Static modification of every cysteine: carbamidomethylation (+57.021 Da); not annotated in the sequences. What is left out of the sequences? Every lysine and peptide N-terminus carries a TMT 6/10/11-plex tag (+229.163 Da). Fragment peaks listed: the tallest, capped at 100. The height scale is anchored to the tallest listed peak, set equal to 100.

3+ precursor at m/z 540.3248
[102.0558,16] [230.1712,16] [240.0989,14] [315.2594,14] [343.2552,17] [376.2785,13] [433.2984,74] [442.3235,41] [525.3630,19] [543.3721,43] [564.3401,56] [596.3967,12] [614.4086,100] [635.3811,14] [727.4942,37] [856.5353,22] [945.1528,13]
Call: IVTAIEQAMGK
P(correct): 99%
Monoisotopic mass: 1617.9530 Da | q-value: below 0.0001 | From protein: Selenoprotein W (selenow1, Q802G9) | Location: 76-86 | Protein's organism: Danio rerio | Neutral mass: 1617.953 Da | Residues the ladder does not order: none
Peak labels:
102.0558,imm. E
230.1712,intact tag
315.2594,a1
343.2552,b1
376.2785,y1
433.2984,y2
442.3235,b2
525.3630,b3-H2O
543.3721,b3
564.3401,y3
596.3967,b4-H2O
614.4086,b4
635.3811,y4
727.4942,b5
856.5353,b6

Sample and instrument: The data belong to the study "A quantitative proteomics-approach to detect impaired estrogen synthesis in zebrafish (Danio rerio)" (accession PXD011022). Material from Danio rerio was analysed. The sample: material: testis; time: 21 days exposure. Proteins were cut into peptides with trypsin. The instrument in this experiment was Q Exactive.